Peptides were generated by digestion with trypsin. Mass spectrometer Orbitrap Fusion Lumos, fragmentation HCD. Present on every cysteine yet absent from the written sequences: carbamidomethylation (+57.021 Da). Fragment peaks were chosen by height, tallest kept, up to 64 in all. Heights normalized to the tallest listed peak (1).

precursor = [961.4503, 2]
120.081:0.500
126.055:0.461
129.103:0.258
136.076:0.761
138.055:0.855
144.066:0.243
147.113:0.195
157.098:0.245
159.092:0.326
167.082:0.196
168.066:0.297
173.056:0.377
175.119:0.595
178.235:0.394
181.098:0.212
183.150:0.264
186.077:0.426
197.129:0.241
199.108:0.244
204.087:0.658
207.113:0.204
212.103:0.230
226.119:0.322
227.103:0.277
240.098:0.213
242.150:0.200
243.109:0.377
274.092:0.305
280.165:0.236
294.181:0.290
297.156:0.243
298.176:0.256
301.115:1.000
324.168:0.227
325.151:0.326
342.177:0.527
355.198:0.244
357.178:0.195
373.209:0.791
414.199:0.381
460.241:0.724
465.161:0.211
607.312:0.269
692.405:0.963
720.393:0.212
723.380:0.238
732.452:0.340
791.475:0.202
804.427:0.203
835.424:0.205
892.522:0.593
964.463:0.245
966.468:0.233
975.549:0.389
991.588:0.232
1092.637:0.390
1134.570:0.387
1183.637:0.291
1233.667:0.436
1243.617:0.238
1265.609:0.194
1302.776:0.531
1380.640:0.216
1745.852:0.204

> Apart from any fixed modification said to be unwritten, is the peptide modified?
Yes, the following: carbamylation on the N-terminus.

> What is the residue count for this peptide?
A total of 16 residues.

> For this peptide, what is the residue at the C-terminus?
K (lysine).

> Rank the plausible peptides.
- (carb)-EQLQDMGLEDLFSPEK, 90%

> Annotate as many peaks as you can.
301.12 b2+; 373.21 y3+; 460.24 y4+; 120.08 immonium F; 1134.57 y10+; 414.20 b3+; 173.06 b1+; 607.31 y5+; 129.10 y1-H2O+; 964.46 y8+; 355.20 y3-H2O+; 1380.64 y12+; 720.39 y6+; 835.42 y7+; 357.18 internal LQD; 147.11 y1+; 1265.61 y11+

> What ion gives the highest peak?
The peak at m/z 301.115 is the ion b2+, which here means the first 2 residues (EQ), charge 1+.

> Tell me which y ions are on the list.
y1, y3, y4, y5, y6, y7, y8, y10, y11 and y12.

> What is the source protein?
Antithrombin-III (SERPINC1, P41361, Bos taurus), residues 366 to 381.